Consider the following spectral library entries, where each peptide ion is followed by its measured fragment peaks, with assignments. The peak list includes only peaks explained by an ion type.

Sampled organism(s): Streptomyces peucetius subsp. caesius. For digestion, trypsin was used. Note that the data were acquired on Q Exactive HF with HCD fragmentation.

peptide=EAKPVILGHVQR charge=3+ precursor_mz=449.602
Peak: 596.327, Intensity: 100 y5;
Peak: 709.412, Intensity: 70 y6;
Peak: 175.120, Intensity: 53 y1;
Peak: 402.248, Intensity: 45 y3;
Peak: 110.072, Intensity: 41 imm(H);
Peak: 310.213, Intensity: 39 int. PVI;
Peak: 822.488, Intensity: 39 y7;
Peak: 270.156, Intensity: 25 y4²⁺;
Peak: 298.666, Intensity: 24 y5²⁺;
Peak: 303.178, Intensity: 23 y2;
Peak: 509.811, Intensity: 23 y9²⁺;
Peak: 539.306, Intensity: 21 y4;
Peak: 507.292, Intensity: 20 b5-H2O;
Peak: 101.071, Intensity: 20 imm(Q);
Peak: 443.600, Intensity: 17 precursor-H2O³⁺;
Peak: 921.551, Intensity: 15 y8;
Peak: 620.380, Intensity: 15 b6-H2O;
Peak: 311.169, Intensity: 13 b3-H2O;
Peak: 355.207, Intensity: 11 y6²⁺;
Peak: 158.092, Intensity: 11 y1-NH3
Estimated confidence: very strong